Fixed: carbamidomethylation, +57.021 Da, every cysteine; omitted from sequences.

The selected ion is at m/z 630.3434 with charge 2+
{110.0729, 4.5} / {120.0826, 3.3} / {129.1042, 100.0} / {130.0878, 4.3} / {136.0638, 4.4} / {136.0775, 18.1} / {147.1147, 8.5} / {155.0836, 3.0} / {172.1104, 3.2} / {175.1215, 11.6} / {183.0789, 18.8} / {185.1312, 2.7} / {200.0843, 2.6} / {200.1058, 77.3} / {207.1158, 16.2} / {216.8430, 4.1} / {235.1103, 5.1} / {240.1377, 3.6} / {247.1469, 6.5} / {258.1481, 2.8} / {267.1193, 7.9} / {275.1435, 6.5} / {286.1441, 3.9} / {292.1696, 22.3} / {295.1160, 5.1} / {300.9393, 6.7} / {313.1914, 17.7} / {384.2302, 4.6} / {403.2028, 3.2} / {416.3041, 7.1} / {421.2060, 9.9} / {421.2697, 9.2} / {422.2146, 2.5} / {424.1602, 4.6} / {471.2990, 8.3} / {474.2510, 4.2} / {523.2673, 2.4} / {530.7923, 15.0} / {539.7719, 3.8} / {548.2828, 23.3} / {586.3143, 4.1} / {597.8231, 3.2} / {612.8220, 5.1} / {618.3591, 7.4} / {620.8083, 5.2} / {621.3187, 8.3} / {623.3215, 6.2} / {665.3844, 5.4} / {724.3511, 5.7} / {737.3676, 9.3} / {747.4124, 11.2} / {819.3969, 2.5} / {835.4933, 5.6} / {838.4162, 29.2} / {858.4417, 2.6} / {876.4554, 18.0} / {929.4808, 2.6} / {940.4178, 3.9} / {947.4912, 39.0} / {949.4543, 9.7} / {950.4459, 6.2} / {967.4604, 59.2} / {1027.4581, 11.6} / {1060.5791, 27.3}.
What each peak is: 129.1042 y1-18, 130.0878 y1-17, 147.1147 y1, 172.1104 a2, 183.0789 b2-17, 200.1058 b2, 313.1914 b3, 384.2302 b4, 416.3041 y3, 474.2510 y8(2+), 530.7923 y9(2+), 548.2828 b10-18(2+), 586.3143 y10-17(2+), 747.4124 y6, 858.4417 y7-18, 876.4554 y7, 929.4808 y8-18, 947.4912 y8, 1060.5791 y9
Proposed peptide: AQIAEESDRLK
Certainty: 99%
Modified residues: none; Formula: C52H90N16O20; Monoisotopic mass: 1258.6517 Da; Mass error: +16.3 ppm; Share of listed intensity explained: 51%; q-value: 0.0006; Source protein: tRNA uridine 5-carboxymethylaminomethyl modification enzyme MnmG (trmF, A0A1D2KGJ1); Location: 472-482; Neutral mass: 1258.672 Da
Another precursor seems to contribute: YKETNSDFVR (2+, m/z 629.82): 175.1215 y1, 292.1696 b2, 623.3215 y5, 737.3676 y6, 838.4162 y7, 967.4604 y8

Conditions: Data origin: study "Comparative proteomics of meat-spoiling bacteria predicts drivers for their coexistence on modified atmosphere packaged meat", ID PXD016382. Sample conditions: material: bacterial cells; medium: meat simulation medium; time: exponential growth phase. Digestion was done with trypsin. These are HCD spectra acquired on Q Exactive HF-X.